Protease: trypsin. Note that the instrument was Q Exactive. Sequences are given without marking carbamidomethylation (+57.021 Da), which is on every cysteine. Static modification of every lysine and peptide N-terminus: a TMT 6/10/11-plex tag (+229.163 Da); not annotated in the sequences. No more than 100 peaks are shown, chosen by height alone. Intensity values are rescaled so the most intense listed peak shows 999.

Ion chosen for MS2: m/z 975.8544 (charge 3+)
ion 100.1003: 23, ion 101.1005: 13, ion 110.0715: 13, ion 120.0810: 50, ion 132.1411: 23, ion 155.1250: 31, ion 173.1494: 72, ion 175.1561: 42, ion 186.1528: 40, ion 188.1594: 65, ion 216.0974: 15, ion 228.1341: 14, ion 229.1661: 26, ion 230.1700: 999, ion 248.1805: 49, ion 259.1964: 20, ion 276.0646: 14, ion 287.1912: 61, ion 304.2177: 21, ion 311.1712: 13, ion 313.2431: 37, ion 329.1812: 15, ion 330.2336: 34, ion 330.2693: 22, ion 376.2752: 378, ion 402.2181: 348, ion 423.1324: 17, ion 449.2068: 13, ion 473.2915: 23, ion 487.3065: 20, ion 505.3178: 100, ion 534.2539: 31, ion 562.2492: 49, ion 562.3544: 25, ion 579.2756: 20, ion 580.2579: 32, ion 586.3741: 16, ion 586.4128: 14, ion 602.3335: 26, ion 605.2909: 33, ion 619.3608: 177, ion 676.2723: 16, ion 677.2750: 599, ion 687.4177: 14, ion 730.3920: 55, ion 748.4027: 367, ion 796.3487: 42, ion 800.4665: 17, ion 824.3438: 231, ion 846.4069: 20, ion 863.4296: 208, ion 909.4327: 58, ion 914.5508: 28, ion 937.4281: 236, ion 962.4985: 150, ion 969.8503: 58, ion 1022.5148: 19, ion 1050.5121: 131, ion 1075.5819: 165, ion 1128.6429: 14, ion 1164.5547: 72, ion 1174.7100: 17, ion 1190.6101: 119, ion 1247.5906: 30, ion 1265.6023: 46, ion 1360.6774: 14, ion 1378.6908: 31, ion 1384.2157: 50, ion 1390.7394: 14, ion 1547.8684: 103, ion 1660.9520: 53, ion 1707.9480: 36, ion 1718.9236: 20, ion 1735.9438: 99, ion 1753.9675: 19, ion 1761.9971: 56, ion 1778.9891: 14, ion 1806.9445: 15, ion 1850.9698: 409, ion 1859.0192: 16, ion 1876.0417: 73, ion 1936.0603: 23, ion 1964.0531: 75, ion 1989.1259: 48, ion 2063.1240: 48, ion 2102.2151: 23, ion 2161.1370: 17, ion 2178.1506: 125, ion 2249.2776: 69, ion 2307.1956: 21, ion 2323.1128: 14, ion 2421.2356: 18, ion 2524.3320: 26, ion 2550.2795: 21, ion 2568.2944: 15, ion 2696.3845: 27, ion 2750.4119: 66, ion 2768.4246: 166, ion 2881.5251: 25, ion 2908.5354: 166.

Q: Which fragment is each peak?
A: Imm-F (120.0810) | internal-NT (216.0974) | internal-LN (228.1341) | tag ion (230.1700) | a_1 (259.1964) | internal-DC (276.0646) | b_1 (287.1912) | internal-LNT-H2O (311.1712) | internal-LNT (329.1812) | y_1 (376.2752) | b_2 (402.2181) | internal-CDF (423.1324) | internal-KD (473.2915) | y_2-H2O (487.3065) | y_2 (505.3178) | a_3 (534.2539) | b_3 (562.2492) | internal-LKD (586.3741) | y_3-NH3 (602.3335) | y_3 (619.3608) | b_4 (677.2750) | y_4-H2O (730.3920) | y_4 (748.4027) | a_5 (796.3487) | b_5 (824.3438) | y_5-NH3 (846.4069) | y_5 (863.4296) | a_6 (909.4327) | b_6 (937.4281) | y_6 (962.4985) | prec-H2O³⁺ (969.8503) | a_7 (1022.5148) | b_7 (1050.5121) | y_7 (1075.5819) | b_8 (1164.5547) | y_8 (1190.6101) | b_9-H2O (1247.5906) | b_9 (1265.6023) | b_10-H2O (1360.6774) | b_10 (1378.6908) | y_9 (1547.8684) | y_10 (1660.9520) | a_11 (1707.9480) | b_11-NH3 (1718.9236) | b_11 (1735.9438) | y_11 (1761.9971) | b_12 (1850.9698) | y_12-NH3 (1859.0192) | y_12 (1876.0417) | a_13 (1936.0603) | b_13 (1964.0531) | y_13 (1989.1259) | b_14 (2063.1240) | y_14 (2102.2151) | b_15-NH3 (2161.1370) | b_15 (2178.1506) | y_15 (2249.2776) | b_16 (2307.1956) | b_17 (2421.2356) | y_17 (2524.3320) | b_18 (2550.2795)

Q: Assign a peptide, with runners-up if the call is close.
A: GDCDFLLNTLKDIVDENEK (confident, 99%)

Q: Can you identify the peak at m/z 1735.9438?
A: Ion b_11 is the peak at m/z 1735.9438: the first 11 residues (GDCDFLLNTLK), charge 1+.

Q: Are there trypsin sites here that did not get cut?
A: 1 missed: after K11.